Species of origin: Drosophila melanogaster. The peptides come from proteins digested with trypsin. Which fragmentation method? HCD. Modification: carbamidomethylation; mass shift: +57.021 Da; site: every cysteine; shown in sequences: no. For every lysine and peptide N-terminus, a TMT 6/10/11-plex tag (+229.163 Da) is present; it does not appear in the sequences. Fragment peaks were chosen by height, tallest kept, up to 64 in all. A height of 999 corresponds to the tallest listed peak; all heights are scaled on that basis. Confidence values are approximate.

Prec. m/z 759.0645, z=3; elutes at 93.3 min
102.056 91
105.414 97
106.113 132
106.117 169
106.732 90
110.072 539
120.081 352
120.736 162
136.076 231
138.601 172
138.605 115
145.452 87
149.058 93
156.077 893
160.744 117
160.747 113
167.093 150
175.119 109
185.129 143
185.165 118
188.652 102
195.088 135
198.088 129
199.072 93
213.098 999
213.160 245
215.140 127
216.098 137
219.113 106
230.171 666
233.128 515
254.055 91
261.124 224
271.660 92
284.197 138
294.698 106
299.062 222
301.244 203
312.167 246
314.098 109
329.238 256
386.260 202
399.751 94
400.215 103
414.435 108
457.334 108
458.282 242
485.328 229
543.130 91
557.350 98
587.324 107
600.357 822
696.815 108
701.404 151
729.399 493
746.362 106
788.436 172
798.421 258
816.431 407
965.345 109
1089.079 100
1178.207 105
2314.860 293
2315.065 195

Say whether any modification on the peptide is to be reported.
None to report.

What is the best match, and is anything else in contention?
VGVDESPYENTLVLAFVGH, 0.99

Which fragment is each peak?
ion	m/z
immonium E	102.056
immonium H	110.072
immonium F	120.081
immonium Y	136.076
y(1)	156.077
internal LA	185.129
internal LV-CO	185.165
y(2)-H2O	195.088
internal NT-H2O	198.088
y(2)	213.098
internal LV	213.160
internal TL	215.140
internal NT	216.098
internal AF	219.113
intact tag	230.171
internal PY-CO	233.128
internal PY	261.124
internal VLA	284.197
a(1)	301.244
y(3)	312.167
b(1)	329.238
b(2)	386.260
a(3)	457.334
b(3)	485.328
b(4)	600.357
a(5)	701.404
b(5)	729.399
a(6)	788.436
b(6)-H2O	798.421
b(6)	816.431

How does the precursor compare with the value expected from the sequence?
Theoretical m/z 759.0651; mass error -0.8 ppm.